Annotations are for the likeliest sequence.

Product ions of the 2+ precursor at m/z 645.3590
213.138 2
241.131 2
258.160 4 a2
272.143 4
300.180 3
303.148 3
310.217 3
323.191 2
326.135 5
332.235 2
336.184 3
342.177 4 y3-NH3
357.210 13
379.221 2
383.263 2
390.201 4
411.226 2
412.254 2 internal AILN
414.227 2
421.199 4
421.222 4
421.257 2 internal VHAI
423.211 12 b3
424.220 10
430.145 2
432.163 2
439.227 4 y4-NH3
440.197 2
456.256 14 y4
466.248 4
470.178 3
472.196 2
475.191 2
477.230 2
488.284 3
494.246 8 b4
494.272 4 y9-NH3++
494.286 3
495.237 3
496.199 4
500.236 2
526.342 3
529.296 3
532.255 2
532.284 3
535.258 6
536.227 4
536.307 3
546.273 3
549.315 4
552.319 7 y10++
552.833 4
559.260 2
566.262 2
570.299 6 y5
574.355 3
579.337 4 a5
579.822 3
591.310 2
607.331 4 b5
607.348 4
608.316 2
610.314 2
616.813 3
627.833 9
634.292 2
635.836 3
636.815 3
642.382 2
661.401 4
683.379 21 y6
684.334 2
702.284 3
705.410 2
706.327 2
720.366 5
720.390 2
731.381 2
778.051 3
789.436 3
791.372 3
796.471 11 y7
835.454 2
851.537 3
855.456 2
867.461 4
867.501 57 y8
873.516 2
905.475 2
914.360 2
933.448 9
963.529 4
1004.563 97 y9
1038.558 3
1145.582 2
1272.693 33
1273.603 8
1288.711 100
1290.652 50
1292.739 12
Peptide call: WVHAILNPPSR
Certainty: confident, 99%
PTMs: none; Calculated monoisotopic mass: 1288.7040 Da; Explained intensity: 36%; Bonds covered: 7 of 10; Protein: DUF3052 domain-containing protein (CCNA_02657, A0A0H3CB58); Residues: 71-81; Order not fixed by the main ion series: P8-R11

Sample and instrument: The sample under study is from Caulobacter vibrioides NA1000. Experimental condition: strain: NA1000; material: whole cells. Proteins were cut into peptides with trypsin. Mass spectrometer used: timsTOF Pro.